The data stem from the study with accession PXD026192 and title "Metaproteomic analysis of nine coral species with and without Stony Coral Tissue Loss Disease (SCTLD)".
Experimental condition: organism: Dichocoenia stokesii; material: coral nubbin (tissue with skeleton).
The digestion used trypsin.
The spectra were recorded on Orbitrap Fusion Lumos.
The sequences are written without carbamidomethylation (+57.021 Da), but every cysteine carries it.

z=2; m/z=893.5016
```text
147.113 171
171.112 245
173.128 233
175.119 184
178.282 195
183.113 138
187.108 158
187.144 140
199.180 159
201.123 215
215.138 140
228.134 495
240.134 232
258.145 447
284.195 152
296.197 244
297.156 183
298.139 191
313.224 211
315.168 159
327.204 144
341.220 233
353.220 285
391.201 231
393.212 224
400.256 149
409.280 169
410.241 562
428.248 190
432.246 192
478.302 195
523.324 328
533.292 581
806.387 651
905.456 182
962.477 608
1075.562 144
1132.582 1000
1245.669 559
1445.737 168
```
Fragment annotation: y1 (147.11); y4 (432.25); y5 (533.29); y8 (806.39); y9 (905.46); y10 (962.48); y11 (1075.56); y12 (1132.58); y13 (1245.67); b2 (171.11); b3 (228.13); b4 (341.22); b5 (428.25); y2-H2O (258.15); b5-H2O (410.24); b6-H2O (523.32); a4 (313.22); a5 (400.26); int. LS-CO (173.13); int. LS-H2O (183.11); int. LS (201.12); int. LGL (284.20); int. GVGT (315.17); int. GLGV (327.20)
Possible identities:
1) GLGLSIIGLGVGTDTGVEK (very strong)
Modifications: none; Share of listed intensity explained: 72%; Cleavages seen: 13 of 18; Measured neutral mass: 1784.989 Da; Stretches of unproven order: G1-L2, G12-D14, G16-E18